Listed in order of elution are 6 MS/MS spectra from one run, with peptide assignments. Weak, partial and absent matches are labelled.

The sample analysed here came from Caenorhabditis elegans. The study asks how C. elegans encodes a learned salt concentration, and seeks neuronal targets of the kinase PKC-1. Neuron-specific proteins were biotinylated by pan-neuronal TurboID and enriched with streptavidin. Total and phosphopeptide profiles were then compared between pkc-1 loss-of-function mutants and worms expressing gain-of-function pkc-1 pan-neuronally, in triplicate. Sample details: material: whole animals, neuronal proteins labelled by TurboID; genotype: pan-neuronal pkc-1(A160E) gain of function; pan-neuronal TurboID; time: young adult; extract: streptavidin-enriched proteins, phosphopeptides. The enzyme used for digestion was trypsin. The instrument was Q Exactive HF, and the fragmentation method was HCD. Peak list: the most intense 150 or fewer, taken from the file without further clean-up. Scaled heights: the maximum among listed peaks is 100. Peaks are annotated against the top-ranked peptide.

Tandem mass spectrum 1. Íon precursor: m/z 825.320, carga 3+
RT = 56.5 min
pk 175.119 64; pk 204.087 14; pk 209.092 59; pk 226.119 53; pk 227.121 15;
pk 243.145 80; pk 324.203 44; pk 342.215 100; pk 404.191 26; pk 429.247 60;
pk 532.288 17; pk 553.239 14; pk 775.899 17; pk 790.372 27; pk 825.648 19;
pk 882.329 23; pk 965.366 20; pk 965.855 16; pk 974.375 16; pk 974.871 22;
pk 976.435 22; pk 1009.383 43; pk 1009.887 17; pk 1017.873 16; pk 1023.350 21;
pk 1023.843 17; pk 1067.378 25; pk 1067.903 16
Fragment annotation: b3 at 342.22, b2 at 243.15, y1 at 175.12, b4 at 429.25, b2-NH3 at 226.12, b3-H2O at 324.20, y6 at 790.37, y3 at 404.19, y15-H3PO4²⁺ at 882.33, y8 at 976.44, y17-H3PO4²⁺ isotope at 974.87, y17²⁺ at 1023.35, y4 at 532.29, y17²⁺ isotope at 1023.84, y17-H3PO4²⁺ at 974.38, b2-NH3 isotope at 227.12, y9²⁺ at 553.24
ID: NKVSPST[+79.9663]DDDDDEGEEEKNDR 85% or NKVSPS[+79.9663]TDDDDDEGEEEKNDR 10%
Same sequence; the site is what is uncertain.
Bond coverage: 9 of 20
Species: Caenorhabditis elegans
Stretches of unproven order: N1-K2, P5-D12, G14-E15, N19-D20

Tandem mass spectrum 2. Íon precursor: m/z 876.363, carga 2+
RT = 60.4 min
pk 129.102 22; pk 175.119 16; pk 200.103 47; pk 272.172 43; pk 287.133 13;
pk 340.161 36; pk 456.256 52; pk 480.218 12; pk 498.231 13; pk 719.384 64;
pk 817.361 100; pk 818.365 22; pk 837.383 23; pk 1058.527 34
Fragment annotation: y7 at 817.36, y7-H3PO4 at 719.38, y4 at 456.26, b2 at 200.10, y2 at 272.17, b4-H2O at 340.16, y11-H3PO4 at 1058.53, b10-H3PO4 at 837.38, y7 isotope at 818.37, y1 at 175.12, b3 at 287.13, b6-H3PO4 at 498.23
ID: AQSAAS[+79.9663]PGGQPPS[+79.9663]PSPR 75% or AQSAAS[+79.9663]PGGQPPSPS[+79.9663]PR 10%
Same sequence; the site is what is uncertain.
Species: Caenorhabditis elegans

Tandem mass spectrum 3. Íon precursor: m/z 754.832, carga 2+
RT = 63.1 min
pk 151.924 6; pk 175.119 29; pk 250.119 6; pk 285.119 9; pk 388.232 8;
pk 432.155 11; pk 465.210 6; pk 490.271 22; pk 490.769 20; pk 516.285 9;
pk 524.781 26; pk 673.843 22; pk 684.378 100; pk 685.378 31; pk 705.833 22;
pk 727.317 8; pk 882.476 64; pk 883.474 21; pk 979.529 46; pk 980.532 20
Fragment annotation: y6 at 684.38, y8 at 882.48, y9 at 979.53, y6 isotope at 685.38, y1 at 175.12, y10-H3PO4²⁺ at 524.78, y9²⁺ at 490.27, precursor-H3PO4²⁺ at 705.83, y8 isotope at 883.47, y9²⁺ isotope at 490.77, y9 isotope at 980.53, b5-H3PO4 at 432.16, y4 at 516.29, b8-H3PO4 at 727.32, y3 at 388.23
ID: ASGM[+15.9949]S[+79.9663]PPTPAQNVR 98%
Bond coverage: 6 of 13
Species: Caenorhabditis elegans
Stretches of unproven order: A1-S5, P7-T8, P9-A10, N12-V13

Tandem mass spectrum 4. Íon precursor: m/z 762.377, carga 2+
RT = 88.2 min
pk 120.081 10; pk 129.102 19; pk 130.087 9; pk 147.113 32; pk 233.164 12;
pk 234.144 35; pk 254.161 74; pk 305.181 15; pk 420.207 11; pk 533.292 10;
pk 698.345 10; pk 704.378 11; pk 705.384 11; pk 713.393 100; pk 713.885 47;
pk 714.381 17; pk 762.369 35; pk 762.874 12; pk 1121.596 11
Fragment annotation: precursor-H3PO4²⁺ at 713.39, b2 at 254.16, y2 at 234.14, y1 at 147.11, y1-H2O at 129.10, y3 at 305.18, y4 at 420.21, b10-H3PO4 at 1121.60, y5 at 533.29, y1-NH3 at 130.09
ID: RPS[+79.9663]IENLTIDASK 70% or RPSIENLT[+79.9663]IDASK 25%
Same sequence; the site is what is uncertain.

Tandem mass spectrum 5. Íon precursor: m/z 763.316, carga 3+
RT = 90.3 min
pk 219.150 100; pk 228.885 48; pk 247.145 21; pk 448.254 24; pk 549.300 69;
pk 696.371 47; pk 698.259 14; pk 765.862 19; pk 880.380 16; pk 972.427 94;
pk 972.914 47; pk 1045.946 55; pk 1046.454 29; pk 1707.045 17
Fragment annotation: a2 at 219.15, y18-H3PO4²⁺ at 972.43, y5 at 549.30, y19-H3PO4²⁺ at 1045.95, y6 at 696.37, y19-H3PO4²⁺ isotope at 1046.45, y4 at 448.25, b2 at 247.15, y16²⁺ at 880.38
ID: VFS[+79.9663]DDDDRGSTTTDFTSVSR 60% or VFSDDDDRGSTT[+79.9663]TDFTSVSR 10% or VFSDDDDRGSTTT[+79.9663]DFTSVSR 5% or VFSDDDDRGS[+79.9663]TTTDFTSVSR 5%
Same sequence; the site is what is uncertain.
Species: Caenorhabditis elegans

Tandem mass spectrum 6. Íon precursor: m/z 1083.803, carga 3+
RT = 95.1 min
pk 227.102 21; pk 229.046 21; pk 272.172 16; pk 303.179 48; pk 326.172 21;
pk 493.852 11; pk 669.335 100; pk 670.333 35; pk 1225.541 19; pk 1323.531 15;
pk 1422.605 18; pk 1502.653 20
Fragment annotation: y6 at 669.34, y2 at 303.18, y6 isotope at 670.33, int PE at 227.10, int PEV at 326.17, b13 at 1502.65, y12-H3PO4 at 1225.54, y13 at 1422.61, y12 at 1323.53
ID: EGKLDEEDELNETPEVVGEDSVS[+79.9663]PPGDQR 50% or EGKLDEEDELNETPEVVGEDS[+79.9663]VSPPGDQR 10%
Same sequence; the site is what is uncertain.